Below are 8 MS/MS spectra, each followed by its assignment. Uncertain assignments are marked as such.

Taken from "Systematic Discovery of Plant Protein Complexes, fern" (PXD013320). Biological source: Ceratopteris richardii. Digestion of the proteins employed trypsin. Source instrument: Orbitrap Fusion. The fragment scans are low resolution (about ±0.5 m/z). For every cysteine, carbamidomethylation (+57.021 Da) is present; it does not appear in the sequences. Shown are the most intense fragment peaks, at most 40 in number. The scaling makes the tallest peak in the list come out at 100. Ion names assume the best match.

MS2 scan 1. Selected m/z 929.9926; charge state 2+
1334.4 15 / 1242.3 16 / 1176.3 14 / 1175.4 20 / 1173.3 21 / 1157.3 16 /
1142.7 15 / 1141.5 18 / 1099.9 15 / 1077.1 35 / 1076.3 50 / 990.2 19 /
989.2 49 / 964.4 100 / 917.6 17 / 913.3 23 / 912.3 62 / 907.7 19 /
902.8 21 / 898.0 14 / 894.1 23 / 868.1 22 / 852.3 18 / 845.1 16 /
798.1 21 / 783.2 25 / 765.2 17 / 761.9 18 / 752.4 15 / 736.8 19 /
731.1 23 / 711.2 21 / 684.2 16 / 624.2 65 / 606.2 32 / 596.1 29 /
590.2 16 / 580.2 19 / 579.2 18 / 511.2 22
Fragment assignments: y12++ at 624.2; b7 at 684.2; y6 at 731.1; b8-H2O at 765.2; b8 at 783.2; y7 at 845.1; b9-H2O at 852.3; y9 at 989.2; y9 iso1 at 990.2; y10 at 1076.3; y10 iso1 at 1077.1; y11 at 1175.4; y11 iso1 at 1176.3
Suggested sequence: VDVVISAVSGSNIDDQLK (0.90)
Modifications: none; Precursor error: +1.2 ppm; Protein's organism: Ceratopteris richardii; Residues the ladder does not order: V1-S6, G10-S11, I13-K18

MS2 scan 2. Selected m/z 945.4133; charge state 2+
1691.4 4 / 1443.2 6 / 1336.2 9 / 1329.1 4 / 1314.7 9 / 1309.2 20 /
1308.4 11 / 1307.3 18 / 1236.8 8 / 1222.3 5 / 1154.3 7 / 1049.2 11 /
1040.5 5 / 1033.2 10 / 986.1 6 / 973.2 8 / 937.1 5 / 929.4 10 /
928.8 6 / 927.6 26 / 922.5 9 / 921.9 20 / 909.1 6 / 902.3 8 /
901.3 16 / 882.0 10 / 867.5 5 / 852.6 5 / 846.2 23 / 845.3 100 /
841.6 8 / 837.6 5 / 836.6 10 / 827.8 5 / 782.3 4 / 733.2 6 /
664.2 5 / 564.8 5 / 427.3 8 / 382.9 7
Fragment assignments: y6 at 664.2; y7-H2O at 733.2; y16-H2O++ at 836.6; y16++ at 845.3; y9 at 1040.5
Suggested sequence: EAPGNNPGLCESTDEATK (0.60) / something unlisted (0.40)

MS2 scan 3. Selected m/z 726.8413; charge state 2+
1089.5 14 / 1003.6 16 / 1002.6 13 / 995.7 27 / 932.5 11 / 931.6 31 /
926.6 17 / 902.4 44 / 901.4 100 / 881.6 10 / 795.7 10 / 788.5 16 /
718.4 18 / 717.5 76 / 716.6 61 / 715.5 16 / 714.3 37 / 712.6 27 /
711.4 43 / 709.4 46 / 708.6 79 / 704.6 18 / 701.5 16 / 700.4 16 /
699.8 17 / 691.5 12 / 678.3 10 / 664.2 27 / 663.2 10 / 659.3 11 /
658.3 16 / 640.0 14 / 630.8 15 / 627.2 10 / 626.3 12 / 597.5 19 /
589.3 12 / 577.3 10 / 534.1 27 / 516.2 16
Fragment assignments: b5-H2O at 534.1; y4 at 577.3; y5 at 691.5; precursor-H2O++ at 717.5; y7 at 901.4; y7 iso1 at 902.4; y8 at 1002.6; y9 at 1089.5
Suggested sequence: EAYSTPLNWDTR (0.99)
Modifications: none; Precursor error: -0.0 ppm; Protein's organism: Ceratopteris richardii; Residues the ladder does not order: E1-Y3, P6-L7, W9-R12

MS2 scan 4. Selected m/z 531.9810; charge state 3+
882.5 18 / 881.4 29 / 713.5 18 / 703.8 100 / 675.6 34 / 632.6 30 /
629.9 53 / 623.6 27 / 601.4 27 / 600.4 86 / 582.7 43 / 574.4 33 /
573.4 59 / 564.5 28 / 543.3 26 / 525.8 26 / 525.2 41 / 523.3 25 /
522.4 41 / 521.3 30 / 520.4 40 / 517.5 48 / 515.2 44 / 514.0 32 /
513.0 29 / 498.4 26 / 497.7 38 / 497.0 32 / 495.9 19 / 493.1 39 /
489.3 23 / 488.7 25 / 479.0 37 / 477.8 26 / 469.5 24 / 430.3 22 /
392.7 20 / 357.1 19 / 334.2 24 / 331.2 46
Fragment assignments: y3 at 331.2; y7++ or b3-NH3 at 357.1; y8++ at 392.7; y4 at 430.3; b9++ or y10++ at 497.7; b10-H2O++ at 517.5; y5 at 543.3; b11++ at 582.7; y6 at 600.4; y6 iso1 at 601.4; b12-H2O++ at 623.6; b12++ at 632.6; y7 at 713.5; b8 at 881.4; b8 iso1 at 882.5
Suggested sequence: EPM[Oxidation]LIPLALGLVSPK (0.90)
Modifications: oxidation on M3; Precursor error: +0.0 ppm; Residues the ladder does not order: E1-L7, S13-K15

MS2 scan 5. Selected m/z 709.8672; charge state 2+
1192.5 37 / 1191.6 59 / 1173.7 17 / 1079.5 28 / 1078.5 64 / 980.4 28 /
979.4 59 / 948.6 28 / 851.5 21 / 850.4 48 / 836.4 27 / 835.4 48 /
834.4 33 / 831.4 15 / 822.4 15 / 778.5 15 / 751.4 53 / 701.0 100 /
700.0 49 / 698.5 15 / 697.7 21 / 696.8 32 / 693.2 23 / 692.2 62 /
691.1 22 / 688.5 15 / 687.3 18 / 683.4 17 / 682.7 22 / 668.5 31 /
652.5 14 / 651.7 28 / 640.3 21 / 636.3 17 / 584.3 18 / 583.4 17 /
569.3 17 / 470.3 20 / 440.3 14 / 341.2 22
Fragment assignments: b3 at 341.2; b4 at 440.3; b5 at 569.3; y5 at 636.3; b6 at 668.5; precursor-H2O++ at 701.0; y6 at 751.4; y7 at 850.4; y7 iso1 at 851.5; y8 at 979.4; y8 iso1 at 980.4; y9 at 1078.5; y9 iso1 at 1079.5; y10 at 1191.6; y10 iso1 at 1192.5
Suggested sequence: VQIVEVDFEANR (0.99)
Modifications: none; Precursor error: -0.2 ppm; Protein's organism: Ceratopteris richardii; Residues the ladder does not order: V1-Q2, F8-R12

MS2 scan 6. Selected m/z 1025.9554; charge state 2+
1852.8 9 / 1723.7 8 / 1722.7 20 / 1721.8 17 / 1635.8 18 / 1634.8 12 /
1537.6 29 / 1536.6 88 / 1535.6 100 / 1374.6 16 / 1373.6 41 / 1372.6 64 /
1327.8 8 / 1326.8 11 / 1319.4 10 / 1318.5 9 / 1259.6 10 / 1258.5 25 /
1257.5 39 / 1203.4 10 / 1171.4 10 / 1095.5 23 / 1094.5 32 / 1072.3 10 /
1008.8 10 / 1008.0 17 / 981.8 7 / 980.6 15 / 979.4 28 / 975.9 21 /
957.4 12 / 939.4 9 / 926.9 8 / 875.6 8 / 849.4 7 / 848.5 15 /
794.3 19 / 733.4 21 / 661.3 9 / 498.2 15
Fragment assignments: b5-H2O at 498.2; b6-H2O at 661.3; y7 at 733.4; b7 at 794.3; y8 at 848.5; y8 iso1 at 849.4; y16++ at 926.9; b8-H2O at 939.4; b8 at 957.4; y9 at 979.4; y9 iso1 at 980.6; b9 at 1072.3; y10 at 1094.5; y10 iso1 at 1095.5; b10 at 1203.4; y11 at 1257.5; y11 iso1 at 1258.5; b11 at 1318.5; y12 at 1372.6; y12 iso1 at 1373.6; y13 at 1535.6; y13 iso1 at 1536.6; y14 at 1634.8; y15 at 1721.8; y15 iso1 at 1722.7; y16 at 1852.8
Suggested sequence: TPMSVYDYDMDTGESVLK (0.99)
Modifications: none; Precursor error: +2.5 ppm; Protein's organism: Ceratopteris richardii; Residues the ladder does not order: T1-P2, T12-K18

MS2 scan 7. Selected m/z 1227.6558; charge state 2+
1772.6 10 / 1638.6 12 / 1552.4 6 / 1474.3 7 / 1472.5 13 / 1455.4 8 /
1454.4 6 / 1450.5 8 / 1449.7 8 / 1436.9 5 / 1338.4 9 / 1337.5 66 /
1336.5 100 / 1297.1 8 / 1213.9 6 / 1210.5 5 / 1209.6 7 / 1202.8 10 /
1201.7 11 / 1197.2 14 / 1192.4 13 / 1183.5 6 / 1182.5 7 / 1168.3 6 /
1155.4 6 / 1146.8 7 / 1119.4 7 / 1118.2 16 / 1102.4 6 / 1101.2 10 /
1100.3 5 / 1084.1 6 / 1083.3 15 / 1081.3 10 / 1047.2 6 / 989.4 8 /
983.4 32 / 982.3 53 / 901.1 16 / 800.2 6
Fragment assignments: b7-NH3 at 800.2; b8-NH3 at 901.1; y9 at 982.3; y9 iso1 at 983.4; y10 at 1081.3; b10-H2O at 1100.3; b10-NH3 at 1101.2; b10-NH3 iso1 at 1102.4; b10 at 1118.2; b10 iso1 at 1119.4; y11 at 1168.3; b11-H2O at 1197.2; y13 at 1336.5; y13 iso1 at 1337.5; y14 at 1449.7; y14 iso1 at 1450.5; b14-H2O at 1454.4; b14-NH3 at 1455.4; b14 at 1472.5
Suggested sequence: QFIADNQTSLPASVPLQSTLPAR (0.60) / something unlisted (0.40)

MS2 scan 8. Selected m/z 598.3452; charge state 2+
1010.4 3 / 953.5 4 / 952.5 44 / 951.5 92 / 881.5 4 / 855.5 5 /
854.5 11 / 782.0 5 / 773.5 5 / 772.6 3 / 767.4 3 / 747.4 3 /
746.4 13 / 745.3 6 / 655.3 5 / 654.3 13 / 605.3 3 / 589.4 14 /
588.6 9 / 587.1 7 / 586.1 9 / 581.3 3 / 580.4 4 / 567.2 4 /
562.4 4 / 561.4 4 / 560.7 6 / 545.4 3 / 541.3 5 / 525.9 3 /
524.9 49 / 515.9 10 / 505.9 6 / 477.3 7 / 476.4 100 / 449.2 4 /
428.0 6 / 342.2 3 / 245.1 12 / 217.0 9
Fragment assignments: a2 at 217.0; b2 at 245.1; y9++ at 476.4; y10++ at 524.9; precursor-H2O++ at 589.4; y8 at 854.5; y8 iso1 at 855.5; y9 at 951.5; y9 iso1 at 952.5
Suggested sequence: FPPPAVVQVNK (0.90)
Modifications: none; Precursor error: -0.2 ppm; Protein's organism: Ceratopteris richardii; Residues the ladder does not order: P4-K11